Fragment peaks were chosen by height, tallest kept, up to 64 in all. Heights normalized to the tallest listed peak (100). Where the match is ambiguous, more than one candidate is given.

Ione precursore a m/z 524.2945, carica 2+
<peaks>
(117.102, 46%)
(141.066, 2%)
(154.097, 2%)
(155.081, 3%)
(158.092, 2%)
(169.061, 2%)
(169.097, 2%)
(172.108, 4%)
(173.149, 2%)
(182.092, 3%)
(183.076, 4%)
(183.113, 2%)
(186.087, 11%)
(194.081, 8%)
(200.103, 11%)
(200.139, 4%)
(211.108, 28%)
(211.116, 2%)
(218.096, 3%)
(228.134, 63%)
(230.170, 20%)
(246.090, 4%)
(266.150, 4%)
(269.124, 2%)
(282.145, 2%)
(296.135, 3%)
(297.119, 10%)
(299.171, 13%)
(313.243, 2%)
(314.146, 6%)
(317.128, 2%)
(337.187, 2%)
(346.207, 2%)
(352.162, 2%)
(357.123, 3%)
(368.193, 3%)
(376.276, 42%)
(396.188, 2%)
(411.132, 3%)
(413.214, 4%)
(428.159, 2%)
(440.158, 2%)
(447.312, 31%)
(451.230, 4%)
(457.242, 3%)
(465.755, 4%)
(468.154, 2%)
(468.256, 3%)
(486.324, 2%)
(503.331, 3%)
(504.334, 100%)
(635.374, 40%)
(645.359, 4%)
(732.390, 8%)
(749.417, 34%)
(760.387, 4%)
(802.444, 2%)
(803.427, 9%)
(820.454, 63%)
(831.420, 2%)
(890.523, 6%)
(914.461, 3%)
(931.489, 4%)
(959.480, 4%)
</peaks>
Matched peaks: 158.092: AN-CO internal; 172.108: QA-CO internal; 186.087: AN internal; 200.103: QA internal; 200.139: a2; 211.108: b2-NH3; 218.096: NM-CO internal; 228.134: b2; 230.170: cleaved tag; 246.090: NM internal; 282.145: b3-NH3; 299.171: b3; 314.146: QAN internal; 317.128: ANM internal; 376.276: y1; 396.188: b4-NH3; 413.214: b4; 447.312: y2; 486.324: y3-H2O; 504.334: y3; 635.374: y4; 732.390: y5-NH3; 749.417: y5; 803.427: y6-NH3; 820.454: y6; 931.489: y7-NH3
Shortlist: {"VQANMGAK(tmt)": "99%"}
PTMs: a TMT 6/10/11-plex tag on K8; Monoisotopic mass: 1046.5746 Da; Precursor error: -0.1 ppm; Source protein: Methylmalonate-semialdehyde/malonate-semialdehyde dehydrogenase [acylating], mitochondrial (Aldh6a1, Q9EQ20); Protein positions: 280-287; Observed mass: 1046.574 Da

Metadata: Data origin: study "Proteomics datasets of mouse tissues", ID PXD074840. Taxon: Mus musculus. Conditions of this sample: strain: C57BL/6N; sex: male and female mixed in TMT set. The sample was digested using trypsin. The mass spectrometer used was Orbitrap Exploris 240, with HCD as the fragmentation method.